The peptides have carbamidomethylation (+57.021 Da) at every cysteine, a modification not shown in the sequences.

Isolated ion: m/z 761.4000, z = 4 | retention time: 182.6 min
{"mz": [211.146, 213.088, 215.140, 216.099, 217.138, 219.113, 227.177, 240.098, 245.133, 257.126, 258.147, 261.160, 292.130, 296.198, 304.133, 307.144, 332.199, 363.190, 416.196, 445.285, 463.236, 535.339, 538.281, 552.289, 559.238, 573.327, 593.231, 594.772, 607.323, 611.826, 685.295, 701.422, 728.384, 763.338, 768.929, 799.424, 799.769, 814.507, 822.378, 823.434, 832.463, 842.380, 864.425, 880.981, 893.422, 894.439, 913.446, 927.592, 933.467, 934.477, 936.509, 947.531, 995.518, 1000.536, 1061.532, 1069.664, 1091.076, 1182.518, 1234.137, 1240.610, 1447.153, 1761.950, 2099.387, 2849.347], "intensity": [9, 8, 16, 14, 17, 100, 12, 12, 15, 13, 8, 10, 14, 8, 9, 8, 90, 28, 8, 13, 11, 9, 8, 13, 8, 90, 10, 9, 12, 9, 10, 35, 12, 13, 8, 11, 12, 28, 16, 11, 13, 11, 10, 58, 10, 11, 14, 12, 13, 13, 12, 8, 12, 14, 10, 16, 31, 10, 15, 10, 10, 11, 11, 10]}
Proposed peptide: AFLLMASQYQ(deam)QPHENDVAALLKPISEK - weak, 50% / AFLLMASQYQQ(deam)PHENDVAALLKPISEK - weak, 40% / AFLLMASQ(deam)YQQPHENDVAALLKPISEK - very weak, 5%
Localization is not certain.
From protein: Adenylyl cyclase-associated protein 2 (CAP2, P40123) | Protein positions: 87-113
Peak assignments for the first candidate: y3 363.190; y5 573.327; y6 701.422; y7 814.507; y8 927.592; y10 1069.664; y10^2 535.339; y15^2 832.463; y16^2 880.981; y19^2 1091.076; y22^2 1234.137; b2 219.113; b3 332.199; b4 445.285; y2-18 258.147; y17-17^2 936.509; y18-18^2 1000.536; int. PI 211.146; int. SQ 216.099; int. LM-28 217.138; int. LL 227.177; int. LM 245.133; int. FL 261.160; int. QY 292.130; int. PHEND 593.231

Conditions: Sampled organism(s): Homo sapiens. Sample details: material: colon mucosa biopsy (sigmoid); clinical group: ulcerative colitis (non-inflamed tissue); method: nanoLC C18, Q Exactive Plus, positive DDA, label-free. The proteins were cleaved with trypsin. MS2 fragmentation method: HCD.